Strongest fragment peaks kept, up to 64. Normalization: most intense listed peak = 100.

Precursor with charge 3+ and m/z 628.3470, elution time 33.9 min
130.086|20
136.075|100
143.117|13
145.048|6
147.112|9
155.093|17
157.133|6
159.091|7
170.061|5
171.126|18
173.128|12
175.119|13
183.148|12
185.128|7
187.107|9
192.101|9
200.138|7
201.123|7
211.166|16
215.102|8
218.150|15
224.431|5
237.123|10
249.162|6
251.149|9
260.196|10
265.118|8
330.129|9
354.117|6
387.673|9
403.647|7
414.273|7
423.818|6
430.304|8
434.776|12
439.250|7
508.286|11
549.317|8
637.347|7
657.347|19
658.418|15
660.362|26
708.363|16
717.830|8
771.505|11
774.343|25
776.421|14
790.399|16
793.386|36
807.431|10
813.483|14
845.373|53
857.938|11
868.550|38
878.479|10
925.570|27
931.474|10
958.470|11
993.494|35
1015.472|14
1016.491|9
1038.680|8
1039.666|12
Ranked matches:
  TGRDSQEALGPLVEVAIK	99%
Modifications: none; Monoisotopic mass: 1882.0160 Da; Explained intensity: 30%; Backbone bonds with an ion: 9 of 17; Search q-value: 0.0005
Assigned peaks:
| m/z | ion |
|---|---|
| 130.086 | y1-NH3+ |
| 147.112 | y1+ |
| 260.196 | y2+ |
| 387.673 | b7++ |
| 430.304 | y4+ |
| 434.776 | y8++ |
| 658.418 | y6+ |
| 771.505 | y7+ |
| 774.343 | b7+ |
| 776.421 | y15-NH3++ |
| 845.373 | b8+ |
| 868.550 | y8+ |
| 925.570 | y9+ |
| 958.470 | b9+ |
| 1015.472 | b10+ |

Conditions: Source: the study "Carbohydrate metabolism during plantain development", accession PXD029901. Taxon: Musa AAB Group. Fruit pulp proteomes of two plantain banana cultivars were followed from bunch emergence to maturity to study starch and sugar synthesis and breakdown. Five plants per cultivar were sampled repeatedly, one fruit per plant, at successive weeks after bunch emergence (6 to 12 weeks analysed by proteomics), combined with metabolite quantification and flux modelling. Sample details: material: fruit pulp; extract: phenol extraction, ammonium acetate precipitation, tryptic digest. The sample was digested using trypsin. The experiment used Q Exactive as its mass spectrometer.